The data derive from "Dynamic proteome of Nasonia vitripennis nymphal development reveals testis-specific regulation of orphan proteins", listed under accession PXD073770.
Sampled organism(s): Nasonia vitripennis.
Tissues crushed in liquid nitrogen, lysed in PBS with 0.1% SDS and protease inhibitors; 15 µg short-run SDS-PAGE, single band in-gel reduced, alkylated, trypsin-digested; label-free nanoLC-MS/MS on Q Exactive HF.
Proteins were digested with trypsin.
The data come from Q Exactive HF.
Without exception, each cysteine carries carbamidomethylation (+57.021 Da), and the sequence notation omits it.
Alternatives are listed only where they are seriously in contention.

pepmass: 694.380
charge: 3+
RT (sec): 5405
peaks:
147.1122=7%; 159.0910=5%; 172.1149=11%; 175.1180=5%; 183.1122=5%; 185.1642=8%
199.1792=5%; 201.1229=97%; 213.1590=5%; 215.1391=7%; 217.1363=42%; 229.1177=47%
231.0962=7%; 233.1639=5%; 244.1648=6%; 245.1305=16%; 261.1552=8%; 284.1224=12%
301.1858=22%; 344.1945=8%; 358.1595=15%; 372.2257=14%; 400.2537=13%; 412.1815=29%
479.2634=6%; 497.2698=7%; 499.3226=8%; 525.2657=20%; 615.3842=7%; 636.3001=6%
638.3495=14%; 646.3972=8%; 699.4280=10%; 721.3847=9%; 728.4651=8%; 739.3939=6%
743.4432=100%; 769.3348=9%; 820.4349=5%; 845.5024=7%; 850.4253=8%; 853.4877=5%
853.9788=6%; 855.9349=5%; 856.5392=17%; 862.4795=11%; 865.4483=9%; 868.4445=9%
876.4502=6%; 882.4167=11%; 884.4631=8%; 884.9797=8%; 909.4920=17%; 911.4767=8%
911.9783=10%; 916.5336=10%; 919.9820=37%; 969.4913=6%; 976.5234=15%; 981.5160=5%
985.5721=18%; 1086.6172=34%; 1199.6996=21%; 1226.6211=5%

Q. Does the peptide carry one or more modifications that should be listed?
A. No, none to report.

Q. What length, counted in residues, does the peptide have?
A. Peptide length = 19 residues.

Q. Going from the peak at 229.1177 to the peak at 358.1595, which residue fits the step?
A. Gap: 129.0418 | Match: glutamate (E) | Residue mass: 129.0426

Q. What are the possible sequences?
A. DLEPGEQILTELPFVVGPK, almost certain

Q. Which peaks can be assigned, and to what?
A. {"147.1122": "y1", "201.1229": "a2", "215.1391": "internal LT", "229.1177": "b2", "231.0962": "internal TE", "244.1648": "y2", "284.1224": "internal EPG", "301.1858": "y3", "344.1945": "internal PFV", "358.1595": "b3", "372.2257": "y7²⁺", "400.2537": "y4", "412.1815": "internal PGEQ", "499.3226": "y5", "525.2657": "internal PGEQI", "638.3495": "internal PGEQIL", "646.3972": "y6", "743.4432": "y7", "769.3348": "b7", "862.4795": "y16²⁺", "882.4167": "b8", "985.5721": "y9", "1086.6172": "y10", "1199.6996": "y11"}

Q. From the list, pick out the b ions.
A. b2, b3, b7 and b8.